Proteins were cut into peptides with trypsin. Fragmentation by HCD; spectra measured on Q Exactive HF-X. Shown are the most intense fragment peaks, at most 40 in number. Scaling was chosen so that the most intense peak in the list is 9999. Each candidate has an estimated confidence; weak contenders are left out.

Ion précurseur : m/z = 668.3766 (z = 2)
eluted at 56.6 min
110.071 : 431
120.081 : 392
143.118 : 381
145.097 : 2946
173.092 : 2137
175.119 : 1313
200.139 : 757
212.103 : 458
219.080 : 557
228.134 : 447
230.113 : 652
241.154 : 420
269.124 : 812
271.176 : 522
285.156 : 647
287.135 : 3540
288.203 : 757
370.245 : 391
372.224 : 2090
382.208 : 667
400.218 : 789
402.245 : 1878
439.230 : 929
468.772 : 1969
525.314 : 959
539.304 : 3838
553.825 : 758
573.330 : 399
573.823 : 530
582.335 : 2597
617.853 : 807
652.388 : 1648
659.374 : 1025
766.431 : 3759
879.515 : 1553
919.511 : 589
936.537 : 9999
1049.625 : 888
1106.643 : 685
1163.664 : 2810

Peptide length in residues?
Residues: 13.

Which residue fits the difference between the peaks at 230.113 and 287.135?
The gap comes to 57.022. The residue that fits is glycine (G), residue mass 57.021.

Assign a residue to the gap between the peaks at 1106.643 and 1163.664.
The residue mass of glycine (G) is 57.021, which matches the gap of 57.021.

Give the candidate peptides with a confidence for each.
TAGGIGLNIHNIR
Confidence in the match: 99%
Other possibilities: n/a

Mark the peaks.
imm. H (110.071), a2 (145.097), b2 (173.092), y1 (175.119), int. LN-CO (200.139), b3-H2O (212.103), int. LN (228.134), b3 (230.113), b4-H2O (269.124), y2-NH3 (271.176), int. GLN (285.156), b4 (287.135), y2 (288.203), a5 (372.224), b5-H2O (382.208), b5 (400.218), y3 (402.245), b6-H2O (439.230), y8²⁺ (468.772), y9²⁺ (525.314), y4 (539.304), y10²⁺ (553.825), y11-NH3²⁺ (573.823), y11²⁺ (582.335), y12²⁺ (617.853), y5 (652.388), parent-H2O²⁺ (659.374), y6 (766.431), y7 (879.515), y8-NH3 (919.511), y8 (936.537), y9 (1049.625), y10 (1106.643), y11 (1163.664)

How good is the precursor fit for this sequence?
Expected m/z 668.3782; deviation -2.4 ppm.

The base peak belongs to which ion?
m/z 936.537: y8, the last 8 residues (GLNIHNIR), charge 1+.

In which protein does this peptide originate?
Ribonucleoside-diphosphate reductase (A0A0F7SUZ5), residues 244 to 256.